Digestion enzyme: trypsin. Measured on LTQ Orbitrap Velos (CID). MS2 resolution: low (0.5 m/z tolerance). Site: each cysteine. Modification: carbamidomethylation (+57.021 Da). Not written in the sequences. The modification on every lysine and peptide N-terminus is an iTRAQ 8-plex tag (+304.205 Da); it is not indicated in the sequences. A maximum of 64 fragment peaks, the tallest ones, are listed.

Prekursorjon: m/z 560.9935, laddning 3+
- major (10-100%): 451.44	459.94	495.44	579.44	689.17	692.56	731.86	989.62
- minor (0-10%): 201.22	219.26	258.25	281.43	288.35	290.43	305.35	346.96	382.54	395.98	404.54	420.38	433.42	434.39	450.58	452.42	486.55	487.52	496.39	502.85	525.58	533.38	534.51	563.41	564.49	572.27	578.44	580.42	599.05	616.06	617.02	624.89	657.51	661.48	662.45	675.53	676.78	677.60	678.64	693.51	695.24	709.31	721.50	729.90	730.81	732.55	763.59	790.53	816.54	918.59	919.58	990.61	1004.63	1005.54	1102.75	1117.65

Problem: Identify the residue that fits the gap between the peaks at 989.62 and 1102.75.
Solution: gap=113.13; residue=leucine or isoleucine (L/I); residue mass=113.08

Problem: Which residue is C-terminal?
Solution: Lysine, symbol K.

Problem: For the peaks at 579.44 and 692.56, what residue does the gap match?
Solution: gap=113.12; residue=leucine or isoleucine (L/I); residue mass=113.08

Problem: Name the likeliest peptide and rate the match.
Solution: DIQEQALQK
Probability: 99%

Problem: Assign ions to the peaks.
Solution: y1 at 451.44 | y2 at 579.44 | y3 at 692.56 | y4 at 763.59 | b1 at 420.38 | b2 at 533.38 | b3 at 661.48 | b4 at 790.53 | b4 2+ at 395.98 | b5 at 918.59 | b5 2+ at 459.94 | b6 at 989.62 | b6 2+ at 495.44 | b7 at 1102.75 | b8 2+ at 616.06 | y1-H2O at 433.42 | y3-NH3 at 675.53 | y1 isotope at 452.42 | b2 isotope at 534.51 | y2 isotope at 580.42 | b3 isotope at 662.45 | y3 isotope at 693.51 | b5 isotope at 919.58 | b6 isotope at 990.61